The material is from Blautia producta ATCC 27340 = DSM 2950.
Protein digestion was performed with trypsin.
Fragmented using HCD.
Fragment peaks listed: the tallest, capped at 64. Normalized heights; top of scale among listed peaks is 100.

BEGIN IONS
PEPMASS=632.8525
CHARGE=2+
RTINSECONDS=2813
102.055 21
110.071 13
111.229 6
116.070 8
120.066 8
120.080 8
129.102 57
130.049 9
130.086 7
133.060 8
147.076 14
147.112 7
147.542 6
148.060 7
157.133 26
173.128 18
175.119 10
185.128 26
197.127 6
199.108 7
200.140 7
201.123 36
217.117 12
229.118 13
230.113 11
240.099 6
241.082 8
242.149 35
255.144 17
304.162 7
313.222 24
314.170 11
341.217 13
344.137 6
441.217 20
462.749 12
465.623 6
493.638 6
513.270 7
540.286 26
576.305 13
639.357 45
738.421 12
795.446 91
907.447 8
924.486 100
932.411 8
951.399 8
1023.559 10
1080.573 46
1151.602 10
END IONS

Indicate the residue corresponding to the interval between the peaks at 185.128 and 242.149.
That is a gap of 57.021, so it matches glycine (G) (residue mass 57.021).

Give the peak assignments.
imm. E 102.06; imm. H 110.07; a2 157.13; y1 175.12; b2 185.13; internal-VE-CO 201.12; internal-VE 229.12; b3 242.15; y2 304.16; a4 313.22; b4 341.22; y3 441.22; y8++ 462.75; y4 540.29; y11++ 576.31; y5 639.36; y6 738.42; y7 795.45; y8-NH3 907.45; y8 924.49; y9 1023.56; y10 1080.57; y11 1151.60

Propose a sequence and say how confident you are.
LAGVEGVVVHER
Posterior probability: 99%

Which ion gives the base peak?
That peak, m/z 924.486, is y8: the last 8 residues (EGVVVHER), charge 1+.

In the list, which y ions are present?
y1, y2, y3, y4, y5, y6, y7, y8, y9, y10 and y11.

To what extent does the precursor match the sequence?
The error is -2.4 ppm, given a calculated m/z of 632.8540.